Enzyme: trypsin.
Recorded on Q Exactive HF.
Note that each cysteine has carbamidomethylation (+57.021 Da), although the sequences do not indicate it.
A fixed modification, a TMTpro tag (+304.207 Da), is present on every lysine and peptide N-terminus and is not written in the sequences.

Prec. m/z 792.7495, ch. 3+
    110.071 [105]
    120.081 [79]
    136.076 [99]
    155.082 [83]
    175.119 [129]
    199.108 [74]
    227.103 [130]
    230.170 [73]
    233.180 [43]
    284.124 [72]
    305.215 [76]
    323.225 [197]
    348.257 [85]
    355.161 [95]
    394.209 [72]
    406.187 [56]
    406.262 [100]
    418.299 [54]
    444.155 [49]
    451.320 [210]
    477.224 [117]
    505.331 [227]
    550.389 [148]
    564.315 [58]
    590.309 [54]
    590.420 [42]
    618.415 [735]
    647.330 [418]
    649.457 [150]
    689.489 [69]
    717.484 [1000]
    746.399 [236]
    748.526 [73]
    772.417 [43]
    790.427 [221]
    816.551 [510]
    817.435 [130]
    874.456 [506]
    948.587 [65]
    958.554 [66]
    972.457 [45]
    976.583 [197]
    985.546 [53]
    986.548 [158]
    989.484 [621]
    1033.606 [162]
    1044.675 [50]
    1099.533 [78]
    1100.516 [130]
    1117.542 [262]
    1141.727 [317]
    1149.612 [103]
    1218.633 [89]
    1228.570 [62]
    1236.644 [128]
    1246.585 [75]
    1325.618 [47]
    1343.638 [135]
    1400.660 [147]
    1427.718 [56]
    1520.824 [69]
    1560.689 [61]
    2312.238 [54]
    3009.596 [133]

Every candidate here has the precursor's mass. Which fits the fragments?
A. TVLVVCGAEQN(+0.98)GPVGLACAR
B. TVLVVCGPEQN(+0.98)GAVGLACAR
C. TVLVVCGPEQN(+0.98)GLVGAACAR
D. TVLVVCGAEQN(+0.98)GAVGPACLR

Answer: B

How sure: 99%
Explained peaks:
175.119 → y1
406.187 → y3
477.224 → y4
590.309 → y5
647.330 → y6
746.399 → y7
817.435 → y8
874.456 → y9
989.484 → y10
1117.542 → y11
1246.585 → y12
1343.638 → y13
1400.660 → y14
1560.689 → y15
406.262 → b1
505.331 → b2
618.415 → b3
717.484 → b4
816.551 → b5
976.583 → b6
1033.606 → b7
972.457 → y10-NH3
1100.516 → y11-NH3
1228.570 → y12-H2O
1325.618 → y13-H2O
590.420 → a3
689.489 → a4
948.587 → a6
155.082 → internal GP
199.108 → internal PE-CO
227.103 → internal PE
284.124 → internal GPE
355.161 → internal PEQ
444.155 → internal CGPE
305.215 → intact tag